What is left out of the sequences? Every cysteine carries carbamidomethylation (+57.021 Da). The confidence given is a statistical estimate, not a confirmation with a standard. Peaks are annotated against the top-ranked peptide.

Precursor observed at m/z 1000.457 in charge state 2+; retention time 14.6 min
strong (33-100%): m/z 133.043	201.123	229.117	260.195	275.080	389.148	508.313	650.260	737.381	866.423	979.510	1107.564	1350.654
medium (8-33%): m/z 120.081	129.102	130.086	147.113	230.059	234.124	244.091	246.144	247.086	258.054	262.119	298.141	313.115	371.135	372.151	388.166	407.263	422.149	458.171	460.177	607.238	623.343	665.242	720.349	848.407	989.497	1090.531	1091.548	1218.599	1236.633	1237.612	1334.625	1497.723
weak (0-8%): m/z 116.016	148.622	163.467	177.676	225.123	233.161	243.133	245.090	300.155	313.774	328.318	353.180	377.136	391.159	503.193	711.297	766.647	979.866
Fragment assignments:
* 147.11 = y1
* 260.20 = y2
* 407.26 = y3
* 508.31 = y4
* 623.34 = y5
* 737.38 = y6
* 866.42 = y7
* 979.51 = y8
* 1107.56 = y9
* 1350.65 = y11
* 1497.72 = y12
* 229.12 = b2
* 389.15 = b3
* 503.19 = b4
* 650.26 = b5
* 129.10 = y1-H2O
* 130.09 = y1-NH3
* 720.35 = y6-NH3
* 848.41 = y7-H2O
* 1090.53 = y9-NH3
* 1218.60 = y10-H2O
* 371.14 = b3-H2O
* 201.12 = a2
* 225.12 = LE-H2O internal
* 234.12 = NF-CO internal
* 243.13 = LE internal
* 244.09 = NE internal
* 247.09 = CN-CO internal
* 262.12 = NF internal
* 275.08 = CN internal
* 372.15 = NEQ internal
* 388.17 = LCN internal
* 391.16 = FNE internal
* 422.15 = CNF internal
* 120.08 = imm F
* 133.04 = imm C(cam)
Top hit: DLCNFNEQLENDTFLK
Conf.: confident
Modified residues: only the fixed ones
Formula: C86H130N22O31S
Calculated monoisotopic mass: 1998.8993 Da
Neutral mass: 1998.899 Da

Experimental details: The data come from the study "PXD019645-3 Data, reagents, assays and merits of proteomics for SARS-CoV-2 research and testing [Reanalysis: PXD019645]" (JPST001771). Experimental condition: material: cells. The protein sample was treated with trypsin for digestion. Acquisition was done on Orbitrap Fusion Lumos.